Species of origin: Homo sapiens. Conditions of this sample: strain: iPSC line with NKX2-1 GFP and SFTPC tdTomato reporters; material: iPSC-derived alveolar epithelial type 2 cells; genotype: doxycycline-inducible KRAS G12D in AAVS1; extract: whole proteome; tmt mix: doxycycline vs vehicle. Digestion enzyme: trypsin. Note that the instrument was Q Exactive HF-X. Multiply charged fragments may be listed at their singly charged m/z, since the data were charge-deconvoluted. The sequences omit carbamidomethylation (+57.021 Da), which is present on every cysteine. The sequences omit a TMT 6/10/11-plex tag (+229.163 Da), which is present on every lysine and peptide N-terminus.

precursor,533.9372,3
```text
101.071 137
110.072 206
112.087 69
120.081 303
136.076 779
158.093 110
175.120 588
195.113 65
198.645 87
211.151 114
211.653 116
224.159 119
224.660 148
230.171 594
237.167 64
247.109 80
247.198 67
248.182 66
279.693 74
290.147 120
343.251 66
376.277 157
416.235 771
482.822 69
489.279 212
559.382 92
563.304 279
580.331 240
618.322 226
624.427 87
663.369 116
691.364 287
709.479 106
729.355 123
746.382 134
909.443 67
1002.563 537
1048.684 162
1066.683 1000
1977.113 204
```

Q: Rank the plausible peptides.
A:
- ADFQYQESNLR, very strong

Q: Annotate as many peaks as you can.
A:
136.08	Y immonium
416.24	b2
230.17	whole tag
175.12	y1
120.08	F immonium
691.36	b4
563.30	b3
618.32	y5
489.28	y4
101.07	Q immonium
746.38	y6
729.36	y6-NH3
663.37	a4
158.09	y1-NH3
112.09	R-NH3 immonium
909.44	y7

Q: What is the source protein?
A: Protein FAM76B (FAM76B, Q5HYJ3), residues 282 to 292.

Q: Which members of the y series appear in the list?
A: y1, y4, y5, y6 and y7.

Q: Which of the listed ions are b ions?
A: b2, b3 and b4.